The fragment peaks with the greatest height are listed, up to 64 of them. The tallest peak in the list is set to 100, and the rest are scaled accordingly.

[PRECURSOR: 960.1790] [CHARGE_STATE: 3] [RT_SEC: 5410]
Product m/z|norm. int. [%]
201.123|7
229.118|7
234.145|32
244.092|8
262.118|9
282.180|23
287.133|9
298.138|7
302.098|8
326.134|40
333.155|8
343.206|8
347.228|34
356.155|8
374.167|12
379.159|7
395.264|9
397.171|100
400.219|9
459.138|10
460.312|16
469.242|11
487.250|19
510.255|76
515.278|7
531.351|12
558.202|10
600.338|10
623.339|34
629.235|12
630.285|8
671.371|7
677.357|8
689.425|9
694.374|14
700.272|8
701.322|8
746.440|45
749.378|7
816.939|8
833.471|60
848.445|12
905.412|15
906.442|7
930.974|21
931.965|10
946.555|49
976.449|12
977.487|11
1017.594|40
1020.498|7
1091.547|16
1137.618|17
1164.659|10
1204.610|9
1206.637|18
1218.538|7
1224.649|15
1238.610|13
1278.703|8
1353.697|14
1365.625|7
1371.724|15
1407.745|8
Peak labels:
y2	234.145
y3	347.228
y4	460.312
y5	531.351
y7	689.425
y8	746.440
y9	833.471
y10	946.555
y11	1017.594
y12	1164.659
y13	1278.703
y14	1407.745
internal PAL	282.180
internal GSAA	287.133
internal EPA	298.138
internal NFA	333.155
internal SDK[Carbamyl]-18	356.155
internal SDK[Carbamyl]	374.167
internal PALI	395.264
internal DK[Carbamyl]I	400.219
internal SDK[Carbamyl]I	487.250
Potential peptides:
* GEPALIASDK[Carbamyl]ISFVENFALSGSAAIISK: 40%
* none of these: 60%
Neutral mass: 2877.515 Da

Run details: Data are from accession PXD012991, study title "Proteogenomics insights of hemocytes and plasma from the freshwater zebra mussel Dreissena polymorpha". Source organism: Dreissena polymorpha. The protease here was trypsin. The peptides were measured on Q Exactive.